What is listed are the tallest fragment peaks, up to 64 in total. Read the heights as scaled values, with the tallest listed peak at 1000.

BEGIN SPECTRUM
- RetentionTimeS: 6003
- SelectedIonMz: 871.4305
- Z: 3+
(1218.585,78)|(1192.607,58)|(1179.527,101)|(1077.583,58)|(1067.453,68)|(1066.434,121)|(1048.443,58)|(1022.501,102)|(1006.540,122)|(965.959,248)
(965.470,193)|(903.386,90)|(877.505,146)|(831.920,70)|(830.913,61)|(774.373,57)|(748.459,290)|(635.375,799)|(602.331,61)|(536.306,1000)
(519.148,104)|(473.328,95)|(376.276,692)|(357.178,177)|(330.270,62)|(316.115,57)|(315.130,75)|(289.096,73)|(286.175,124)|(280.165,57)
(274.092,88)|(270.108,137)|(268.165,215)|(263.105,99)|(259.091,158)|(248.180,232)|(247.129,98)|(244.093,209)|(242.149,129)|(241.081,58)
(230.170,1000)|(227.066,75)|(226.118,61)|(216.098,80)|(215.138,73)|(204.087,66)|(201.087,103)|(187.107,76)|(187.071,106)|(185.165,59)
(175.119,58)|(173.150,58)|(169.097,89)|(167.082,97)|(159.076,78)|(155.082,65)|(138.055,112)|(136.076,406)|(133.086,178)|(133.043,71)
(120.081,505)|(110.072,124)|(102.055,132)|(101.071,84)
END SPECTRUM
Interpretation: VSVVC(cam)QDDYIIQDAEEIVC(cam)K(tmt)
Chance of being right: 0.99
Alternatives: nothing close
Mods: carbamidomethylation on C5, carbamidomethylation on C19 and a TMT 6/10/11-plex tag on K20 | Elemental formula: C109[13C]4H183N26[15N]O39S2 | Calculated monoisotopic mass: 2611.2712 Da | Mass error: -0.6 ppm | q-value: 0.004 | Protein match: Complement factor H (CFH, A0A8C0S2A6) | Residues: 831-850 | Measured neutral mass: 2611.270 Da | Residues the ladder does not order: V1-S2, V4-D8, Y9-I10, I11-Q12
Peaks accounted for: 376.28 -> y1 +K(tmt), 536.31 -> y2 +C(cam), 635.38 -> y3 +V, 748.46 -> y4 +I, 877.51 -> y5 +E, 1006.54 -> y6 +E, 1077.58 -> y7 +A, 1192.61 -> y8 +D, 187.11 -> b2 +VS, 286.18 -> b3 +V, 903.39 -> b8, 1179.53 -> b10 +YI, 169.10 -> b2-H2O, 268.17 -> b3-H2O, 1048.44 -> b9-H2O, 159.08 -> DA-CO internal, 187.07 -> DA internal, 201.09 -> AE internal, 216.10 -> QD-CO internal, 241.08 -> EE-H2O internal, 242.15 -> IQ internal, 244.09 -> QD internal, 259.09 -> EE internal, 289.10 -> C(cam)Q internal, 315.13 -> QDA internal, 316.12 -> DAE internal, 357.18 -> IQD internal, 519.15 -> C(cam)QDD internal, 101.07 -> Q immonium, 102.06 -> E immonium, 133.04 -> C(cam) immonium, 136.08 -> Y immonium, 230.17 -> cleaved tag

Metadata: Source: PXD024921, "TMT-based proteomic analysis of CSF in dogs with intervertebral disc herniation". The sample was prepared from Canis lupus familiaris. Experimental condition: material: cerebrospinal fluid; multiplexed groups: intervertebral disc herniation and healthy control, with pooled internal standard. For digestion, trypsin was used. Measured on Q Exactive Plus.